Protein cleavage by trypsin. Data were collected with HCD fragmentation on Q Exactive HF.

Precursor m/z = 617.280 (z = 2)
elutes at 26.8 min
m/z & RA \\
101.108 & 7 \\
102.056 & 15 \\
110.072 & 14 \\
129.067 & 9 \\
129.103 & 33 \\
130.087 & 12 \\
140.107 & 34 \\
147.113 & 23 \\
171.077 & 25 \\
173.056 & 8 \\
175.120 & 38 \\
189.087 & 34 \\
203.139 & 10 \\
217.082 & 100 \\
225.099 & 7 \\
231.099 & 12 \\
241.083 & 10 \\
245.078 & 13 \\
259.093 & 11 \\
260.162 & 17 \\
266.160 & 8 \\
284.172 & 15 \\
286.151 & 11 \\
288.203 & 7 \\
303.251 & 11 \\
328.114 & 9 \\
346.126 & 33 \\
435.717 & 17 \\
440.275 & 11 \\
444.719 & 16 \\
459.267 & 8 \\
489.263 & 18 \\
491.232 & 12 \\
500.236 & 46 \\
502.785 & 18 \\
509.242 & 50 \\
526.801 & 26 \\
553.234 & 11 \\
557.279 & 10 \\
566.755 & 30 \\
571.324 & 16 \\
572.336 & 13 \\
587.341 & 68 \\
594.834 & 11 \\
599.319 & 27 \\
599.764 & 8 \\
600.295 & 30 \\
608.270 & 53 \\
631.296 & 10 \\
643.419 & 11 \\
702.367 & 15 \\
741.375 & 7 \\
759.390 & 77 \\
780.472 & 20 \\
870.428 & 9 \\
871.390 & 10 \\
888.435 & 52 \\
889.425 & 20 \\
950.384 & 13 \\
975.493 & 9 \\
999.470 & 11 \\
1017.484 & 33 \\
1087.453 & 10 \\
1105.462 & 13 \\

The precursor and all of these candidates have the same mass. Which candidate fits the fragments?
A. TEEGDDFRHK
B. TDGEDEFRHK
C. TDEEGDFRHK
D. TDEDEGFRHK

C
Matched b and y ions: 9 for A, 10 for B, 15 for C and 13 for D.

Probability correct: 99%
Annotation: b2 = 217.082 | y6 = 759.390 | y4 = 587.341 | precursor-H2O++ = 608.270 | y7 = 888.435 | y8++ = 509.242 | y8-H2O++ = 500.236 | a2 = 189.087 | b3 = 346.126 | y8 = 1017.484 | y1-H2O = 129.103 | y9++ = 566.755 | y1 = 147.113 | y7-H2O++ = 435.717 | y7++ = 444.719 | y2 = 284.172 | y5 = 702.367 | E immonium = 102.056 | H immonium = 110.072 | b8 = 950.384 | int. DE = 245.078 | y1-NH3 = 130.087 | int. EE-CO = 231.099 | y8-H2O = 999.470 | y3 = 440.275 | int. EE = 259.093 | b9 = 1087.453 | int. EE-H2O = 241.083 | y7-H2O = 870.428 | b3-H2O = 328.114 | y2-H2O = 266.160 | int. GD = 173.056 | y6-H2O = 741.375 | K immonium = 101.108